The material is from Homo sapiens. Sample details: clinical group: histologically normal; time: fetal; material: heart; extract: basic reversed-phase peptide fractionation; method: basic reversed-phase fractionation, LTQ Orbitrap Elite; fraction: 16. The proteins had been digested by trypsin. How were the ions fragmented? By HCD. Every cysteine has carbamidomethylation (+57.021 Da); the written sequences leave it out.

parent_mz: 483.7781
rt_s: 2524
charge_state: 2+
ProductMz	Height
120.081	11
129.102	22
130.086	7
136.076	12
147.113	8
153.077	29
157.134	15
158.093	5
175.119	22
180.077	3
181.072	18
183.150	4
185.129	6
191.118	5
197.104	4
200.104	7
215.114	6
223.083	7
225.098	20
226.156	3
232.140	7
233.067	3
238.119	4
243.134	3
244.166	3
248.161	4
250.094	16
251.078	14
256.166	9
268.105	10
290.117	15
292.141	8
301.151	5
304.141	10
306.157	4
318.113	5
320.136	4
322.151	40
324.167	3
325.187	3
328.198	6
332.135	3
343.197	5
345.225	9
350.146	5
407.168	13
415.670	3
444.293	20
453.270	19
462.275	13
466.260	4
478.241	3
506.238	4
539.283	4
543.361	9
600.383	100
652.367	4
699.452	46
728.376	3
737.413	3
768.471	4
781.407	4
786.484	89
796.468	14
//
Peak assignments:
a1: 153.077
y1-NH3: 158.093
y1: 175.119
b1: 181.072
y2-NH3: 215.114
y2: 232.140
b2-H2O: 250.094
int(VGV): 256.166
b2: 268.105
y3-NH3: 328.198
int(SVGV): 343.197
y3: 345.225
y4: 444.293
y5: 543.361
y6: 600.383
y7: 699.452
y8-H2O: 768.471
y8: 786.484
Best hit: [+43.0058]-HSVGVVIGR
Assignment confidence: high, 99%
Formula: C41H71N15O12
Monoisotopic mass: 965.5407 Da
Error: +1.0 ppm
Bond coverage: 8 of 8
Protein's organism: Homo sapiens
Measured neutral mass: 965.542 Da
Residues whose order the peaks leave open: none